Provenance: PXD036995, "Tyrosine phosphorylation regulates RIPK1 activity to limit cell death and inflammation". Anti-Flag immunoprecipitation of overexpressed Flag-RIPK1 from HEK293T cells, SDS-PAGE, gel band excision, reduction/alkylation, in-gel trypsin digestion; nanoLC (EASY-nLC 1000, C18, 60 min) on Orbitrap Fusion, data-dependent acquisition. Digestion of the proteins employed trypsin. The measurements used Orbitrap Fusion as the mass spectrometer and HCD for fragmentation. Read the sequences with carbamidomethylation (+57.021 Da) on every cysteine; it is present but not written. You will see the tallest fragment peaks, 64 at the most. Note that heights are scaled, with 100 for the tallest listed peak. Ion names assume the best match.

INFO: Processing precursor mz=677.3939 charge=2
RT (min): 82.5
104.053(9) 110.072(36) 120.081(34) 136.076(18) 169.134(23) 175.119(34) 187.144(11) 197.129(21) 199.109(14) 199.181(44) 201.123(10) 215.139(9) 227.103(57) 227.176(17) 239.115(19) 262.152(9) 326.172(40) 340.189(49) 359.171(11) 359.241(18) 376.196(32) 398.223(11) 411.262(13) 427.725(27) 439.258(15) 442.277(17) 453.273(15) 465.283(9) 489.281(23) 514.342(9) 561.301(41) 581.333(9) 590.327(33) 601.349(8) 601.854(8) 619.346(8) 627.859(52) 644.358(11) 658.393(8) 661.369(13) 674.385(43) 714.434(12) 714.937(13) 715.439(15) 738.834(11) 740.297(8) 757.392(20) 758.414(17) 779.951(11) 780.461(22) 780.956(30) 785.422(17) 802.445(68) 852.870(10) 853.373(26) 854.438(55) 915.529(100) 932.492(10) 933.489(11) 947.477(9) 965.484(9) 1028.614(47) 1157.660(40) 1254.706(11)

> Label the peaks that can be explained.
175.119,y1+
359.241,y3+
561.301,y5+
674.385,y6+
802.445,y7+
915.529,y8+
1028.614,y9+
1157.660,y10+
1254.706,y11+
627.859,y11++
197.129,b2+
326.172,b3+
439.258,b4+
785.422,y7-NH3+
619.346,y11-NH3++
169.134,a2+
411.262,a4+
340.189,internal PEI
453.273,internal PEIL
581.333,internal PEILQ

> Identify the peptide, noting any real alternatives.
VPEILQLSDALR - 99%